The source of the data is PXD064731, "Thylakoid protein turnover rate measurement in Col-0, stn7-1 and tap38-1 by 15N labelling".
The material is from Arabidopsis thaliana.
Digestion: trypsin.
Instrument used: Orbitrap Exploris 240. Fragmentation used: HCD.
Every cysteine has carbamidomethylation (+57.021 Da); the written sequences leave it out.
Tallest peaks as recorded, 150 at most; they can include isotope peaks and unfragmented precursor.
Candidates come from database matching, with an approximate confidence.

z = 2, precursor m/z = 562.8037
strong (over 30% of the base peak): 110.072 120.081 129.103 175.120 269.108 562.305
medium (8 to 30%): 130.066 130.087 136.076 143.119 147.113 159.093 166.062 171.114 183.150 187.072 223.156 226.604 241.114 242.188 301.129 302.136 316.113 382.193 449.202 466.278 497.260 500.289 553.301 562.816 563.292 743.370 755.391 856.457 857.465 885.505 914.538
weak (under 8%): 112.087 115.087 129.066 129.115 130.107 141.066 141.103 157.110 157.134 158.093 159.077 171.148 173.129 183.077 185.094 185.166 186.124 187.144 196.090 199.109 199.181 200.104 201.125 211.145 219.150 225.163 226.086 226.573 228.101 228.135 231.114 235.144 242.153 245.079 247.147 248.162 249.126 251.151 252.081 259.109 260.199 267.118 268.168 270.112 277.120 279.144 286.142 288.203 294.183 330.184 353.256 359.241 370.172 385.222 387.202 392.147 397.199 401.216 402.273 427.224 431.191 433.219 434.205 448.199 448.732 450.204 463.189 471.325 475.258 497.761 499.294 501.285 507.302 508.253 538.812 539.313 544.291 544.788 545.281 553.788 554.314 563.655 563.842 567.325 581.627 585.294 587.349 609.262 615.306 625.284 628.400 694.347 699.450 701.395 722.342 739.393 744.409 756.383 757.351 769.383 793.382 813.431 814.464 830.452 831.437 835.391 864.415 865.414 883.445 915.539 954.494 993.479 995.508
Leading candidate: GIAQGMTPPPR - 0.90
Modifications: none
Chemical formula: C48H81N15O14S
Precursor error: +10.7 ppm
Matched intensity: 12%
Bond coverage: 8 of 10
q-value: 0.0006
Neutral mass: 1123.593 Da
Ion assignments: 112.087 imm R-17, 129.115 imm R, 143.119 a2, 157.110 y1-18, 158.093 y1-17, 171.114 b2, 175.120 y1, 242.153 b3, 427.224 b5, 433.219 y8-18^2, 466.278 y4, 553.788 prec-18^2, 567.325 y5, 755.391 y7, 756.383 b8, 883.445 y8, 954.494 y9